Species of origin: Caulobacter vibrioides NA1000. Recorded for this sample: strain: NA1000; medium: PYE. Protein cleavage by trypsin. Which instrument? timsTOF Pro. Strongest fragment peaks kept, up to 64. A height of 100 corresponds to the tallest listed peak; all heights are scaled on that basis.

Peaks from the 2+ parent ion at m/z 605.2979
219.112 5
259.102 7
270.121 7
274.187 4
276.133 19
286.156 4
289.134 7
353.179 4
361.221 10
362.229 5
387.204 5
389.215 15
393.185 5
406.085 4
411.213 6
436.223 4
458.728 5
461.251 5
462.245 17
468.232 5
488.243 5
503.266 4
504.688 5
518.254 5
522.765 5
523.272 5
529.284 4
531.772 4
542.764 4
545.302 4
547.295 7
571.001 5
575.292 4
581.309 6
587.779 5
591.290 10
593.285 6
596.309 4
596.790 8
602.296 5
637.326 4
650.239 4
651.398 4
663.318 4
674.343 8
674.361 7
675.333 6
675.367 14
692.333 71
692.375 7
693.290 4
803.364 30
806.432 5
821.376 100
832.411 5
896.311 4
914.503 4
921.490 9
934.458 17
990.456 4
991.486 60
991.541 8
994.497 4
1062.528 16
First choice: FAGLETETWR
Probability correct: 99%
Other possibilities: none
PTMs: none | Calculated monoisotopic mass: 1208.5826 Da | Explained intensity: 62% | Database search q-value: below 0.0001 | Source protein: FMN reductase (CCNA_02358, A0A0H3CAG3) | Protein positions: 105-114 | Taxon: Caulobacter vibrioides
What each peak is: 462.25 [y3], 591.29 [y4], 692.33 [y5], 821.38 [y6], 934.46 [y7], 991.49 [y8], 1062.53 [y9], 531.77 [y9 2+], 219.11 [b2], 276.13 [b3], 389.22 [b4], 518.25 [b5], 803.36 [y6-H2O], 458.73 [y7-H2O 2+], 522.77 [y9-H2O 2+], 361.22 [a4], 596.79 [parent-NH3 2+]